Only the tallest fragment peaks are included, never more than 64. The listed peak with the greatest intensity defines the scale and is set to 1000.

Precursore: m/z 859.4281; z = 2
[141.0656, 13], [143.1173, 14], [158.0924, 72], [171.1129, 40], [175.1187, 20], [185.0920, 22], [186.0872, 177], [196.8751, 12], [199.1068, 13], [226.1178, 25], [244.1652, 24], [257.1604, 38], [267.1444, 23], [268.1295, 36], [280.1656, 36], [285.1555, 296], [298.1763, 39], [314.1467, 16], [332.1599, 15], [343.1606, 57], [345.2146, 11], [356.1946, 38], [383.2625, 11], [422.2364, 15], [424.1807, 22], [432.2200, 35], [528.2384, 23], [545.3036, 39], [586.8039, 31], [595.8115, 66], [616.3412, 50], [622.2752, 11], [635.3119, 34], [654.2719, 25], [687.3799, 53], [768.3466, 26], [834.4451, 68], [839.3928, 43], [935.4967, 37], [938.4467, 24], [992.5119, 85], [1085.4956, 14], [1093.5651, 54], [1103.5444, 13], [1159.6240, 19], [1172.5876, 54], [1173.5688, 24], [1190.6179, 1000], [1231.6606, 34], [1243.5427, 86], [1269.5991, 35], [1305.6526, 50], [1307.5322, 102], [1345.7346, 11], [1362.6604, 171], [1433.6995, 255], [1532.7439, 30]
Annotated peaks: y1 (175.1187); y3 (432.2200); y4 (545.3036); y5 (616.3412); y6 (687.3799); y7 (834.4451); y8 (935.4967); y9 (992.5119); y10 (1093.5651); y11 (1190.6179); y11 2+ (595.8115); y12 (1305.6526); y13 (1362.6604); y14 (1433.6995); b2 (186.0872); b3 (285.1555); b4 (356.1946); b6 (528.2384); y11-H2O 2+ (586.8039); b3-H2O (267.1444); b3-NH3 (268.1295); b12-NH3 (1085.4956); b14-NH3 (1269.5991); a2 (158.0924); a3 (257.1604); AV-CO internal (143.1173); AV internal (171.1129); PT internal (199.1068); VAGD internal (343.1606)
Call: NAVAGDPTGTFAALQER
Reliability: 99%
Competing matches: none
Modified residues: none | Elemental formula: C73H116N22O26 | Monoisotopic mass: 1716.8431 Da | Precursor error: -0.9 ppm | Matched intensity: 78% | Cleavages seen: 14 of 16 | Species: Sordaria macrospora | Precursor neutral mass: 1716.842 Da

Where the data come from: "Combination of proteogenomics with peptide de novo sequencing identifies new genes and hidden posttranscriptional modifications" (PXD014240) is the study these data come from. Sample: Sordaria macrospora. Recorded for this sample: strain: R19027 (wild type); genotype: wild type; genome: PRJNA391581; material: mycelium; time: 7 days; medium: BMM liquid medium; method: trypsin digestion, pH 8. The protein sample was treated with trypsin for digestion.